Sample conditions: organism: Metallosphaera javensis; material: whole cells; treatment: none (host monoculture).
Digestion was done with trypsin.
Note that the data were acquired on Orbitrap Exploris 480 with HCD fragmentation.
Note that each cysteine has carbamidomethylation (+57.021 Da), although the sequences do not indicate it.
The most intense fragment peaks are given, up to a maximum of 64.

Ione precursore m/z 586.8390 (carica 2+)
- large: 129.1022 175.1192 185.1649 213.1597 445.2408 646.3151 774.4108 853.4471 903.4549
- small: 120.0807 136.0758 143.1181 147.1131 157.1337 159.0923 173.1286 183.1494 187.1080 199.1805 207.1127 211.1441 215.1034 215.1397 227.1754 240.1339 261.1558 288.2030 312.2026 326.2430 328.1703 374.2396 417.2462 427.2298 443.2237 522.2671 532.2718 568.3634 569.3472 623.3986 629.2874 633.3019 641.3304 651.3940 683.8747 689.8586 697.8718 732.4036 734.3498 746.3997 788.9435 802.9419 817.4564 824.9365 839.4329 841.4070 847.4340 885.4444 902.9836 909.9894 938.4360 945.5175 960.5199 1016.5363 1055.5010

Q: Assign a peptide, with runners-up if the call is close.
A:
1. VILITGMPGSGK 0.99

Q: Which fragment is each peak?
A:
129.1022	y1-H2O+
213.1597	b2+
445.2408	y5+
185.1649	a2+
734.3498	y8+
847.4340	y9+
326.2430	b3+
147.1131	y1+
960.5199	y10+
633.3019	y7+
187.1080	y2-NH3+
427.2298	y5-H2O+
Another precursor seems to contribute: LGNRPLLSEEREPLVDVIEKNDEIR, charge 5, m/z 587.52; its peaks: y1+ 175.1192, y2+ 288.2030, y3+ 417.2462, y4+ 532.2718, y5+ 646.3151, b6+ 651.3940, y6+ 774.4108, y7+ 903.4549, y8+ 1016.5363